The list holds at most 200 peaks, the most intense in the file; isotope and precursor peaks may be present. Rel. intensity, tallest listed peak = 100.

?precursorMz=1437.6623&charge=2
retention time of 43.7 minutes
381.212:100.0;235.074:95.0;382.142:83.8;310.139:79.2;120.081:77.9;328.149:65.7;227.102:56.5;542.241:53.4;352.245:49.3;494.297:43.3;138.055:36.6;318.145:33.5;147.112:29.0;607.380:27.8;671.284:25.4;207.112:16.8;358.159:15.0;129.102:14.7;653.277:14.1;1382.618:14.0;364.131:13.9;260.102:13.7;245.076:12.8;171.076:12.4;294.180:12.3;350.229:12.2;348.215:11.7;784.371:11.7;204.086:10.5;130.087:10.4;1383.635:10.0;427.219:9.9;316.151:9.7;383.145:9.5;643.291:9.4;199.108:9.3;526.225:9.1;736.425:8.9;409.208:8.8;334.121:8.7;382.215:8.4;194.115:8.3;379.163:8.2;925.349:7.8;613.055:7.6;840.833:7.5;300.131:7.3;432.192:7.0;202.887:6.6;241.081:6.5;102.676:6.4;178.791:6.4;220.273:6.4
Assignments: 147.112 [y1 +K] | 294.180 [y2 +F] | 381.212 [y3 +S] | 494.297 [y4 +I] | 607.380 [y5 +L] | 736.425 [y6 +E] | 1382.618 [y12] | 235.074 [b2 +M(ox)S] | 382.142 [b3 +F] | 129.102 [y1-H2O] | 130.087 [y1-NH3] | 171.076 [b2-CH4SO] | 318.145 [b3-CH4SO] | 364.131 [b3-H2O] | 199.108 [internal-PE-CO] | 227.102 [internal-PE] | 245.076 [internal-DE] | 310.139 [internal-PET-H2O] | 316.151 [internal-TVD] | 328.149 [internal-PET] | 358.159 [internal-DEI] | 427.219 [internal-PETV] | 542.241 [internal-PETVD] | 671.284 [internal-PETVDE] | 120.081 [imm F] | 382.215 [y3 iso1] | 383.145 [b3 iso1]
Top hit: M(ox)SFPETVDEILDVSEDEGEELISFK [90%]
Chemical formula: C125H192N26O49S | Matched intensity: 75% | Species: Homo sapiens | Order taken from the database: M1-S2, P4-V13, S14-E19

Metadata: The analysed material came from Homo sapiens. Tissue biopsy cytosolic protein fraction, digested, label-free LC-MS/MS on Q Exactive. Conditions of this sample: material: breast tumor biopsy tissue; clinical group: breast adenocarcinoma. Proteolysis was carried out with trypsin. Fragmented using HCD.